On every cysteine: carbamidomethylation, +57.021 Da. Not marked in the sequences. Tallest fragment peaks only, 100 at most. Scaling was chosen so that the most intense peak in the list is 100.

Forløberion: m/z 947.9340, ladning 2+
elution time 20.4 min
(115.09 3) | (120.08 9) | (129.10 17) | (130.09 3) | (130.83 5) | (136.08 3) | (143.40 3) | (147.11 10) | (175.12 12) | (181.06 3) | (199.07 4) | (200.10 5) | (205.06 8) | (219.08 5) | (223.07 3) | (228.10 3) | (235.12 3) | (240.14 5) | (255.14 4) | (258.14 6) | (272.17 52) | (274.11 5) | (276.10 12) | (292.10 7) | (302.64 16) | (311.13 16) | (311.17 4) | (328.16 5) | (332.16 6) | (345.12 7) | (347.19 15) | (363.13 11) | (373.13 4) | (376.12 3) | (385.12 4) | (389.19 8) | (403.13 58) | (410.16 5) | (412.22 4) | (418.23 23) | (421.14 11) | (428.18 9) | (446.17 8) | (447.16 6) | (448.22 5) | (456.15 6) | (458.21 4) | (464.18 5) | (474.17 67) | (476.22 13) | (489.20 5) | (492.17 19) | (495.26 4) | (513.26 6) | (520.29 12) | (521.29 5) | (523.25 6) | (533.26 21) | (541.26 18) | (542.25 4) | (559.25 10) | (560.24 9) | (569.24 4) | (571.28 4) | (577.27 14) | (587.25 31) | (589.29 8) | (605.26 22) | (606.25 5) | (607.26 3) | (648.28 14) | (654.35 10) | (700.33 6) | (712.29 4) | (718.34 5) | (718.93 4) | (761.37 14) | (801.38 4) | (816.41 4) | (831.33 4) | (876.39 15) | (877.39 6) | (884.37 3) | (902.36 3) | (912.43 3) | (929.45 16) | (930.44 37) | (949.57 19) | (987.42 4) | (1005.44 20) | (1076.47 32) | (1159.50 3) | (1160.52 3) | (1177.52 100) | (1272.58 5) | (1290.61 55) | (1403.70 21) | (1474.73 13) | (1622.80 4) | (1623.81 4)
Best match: ESGM(+15.99)ALITAEDLDDAAEK - confident
Matched intensity: 63% | Backbone bonds with an ion: 14 of 17 | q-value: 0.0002 | Source protein: Succinate--CoA ligase [ADP-forming] subunit beta, mitochondrial (LOC100835038, I1IBP6) | Observed mass: 1893.853 Da
Interpreted peaks: y1 (147.11), y3 (347.19), y4 (418.23), y5 (533.26), y6 (648.28), y7 (761.37), y8 (876.39), y9 (1005.44), y10 (1076.47), y11 (1177.52), y12 (1290.61), y13 (1403.70), y14 (1474.73), b3 (274.11), b4 (421.14), b5 (492.17), b6 (605.26), b7 (718.34), y1-H2O (129.10), y1-NH3 (130.09), y2-H2O (258.14), y9-H2O (987.42), b2-H2O (199.07), b4-H2O (403.13), b5-CH4SO (428.18), b5-H2O (474.17), b6-CH4SO (541.26), b6-H2O (587.25), b7-CH4SO (654.35), b7-H2O (700.33), b8-H2O (801.38), a5 (464.18), a6 (577.27), internal GM(+15.99) (205.06), internal M(+15.99)A (219.08), internal GM(+15.99)A (276.10), internal SGM(+15.99) (292.10), internal M(+15.99)AL (332.16), internal SGM(+15.99)A (363.13), internal GM(+15.99)AL (389.19)

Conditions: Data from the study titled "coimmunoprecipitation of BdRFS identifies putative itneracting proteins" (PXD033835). The specimen is from Brachypodium distachyon. The study looks for proteins that interact with the Brachypodium distachyon Regulator of Stress and Flowering protein (BdRFS) in healthy leaf tissue. An N-terminally His-SUMO-tagged BdRFS, truncated by its first 45 residues to make it soluble, was used as bait for co-immunoprecipitation, and the eluted proteins were identified by LC-MS/MS. Conditions of this sample: material: leaf; health: healthy; extract: co-immunoprecipitation eluate, in-gel trypsin digest. The digestion used trypsin. The instrument was Q Exactive HF, and the fragmentation method was HCD.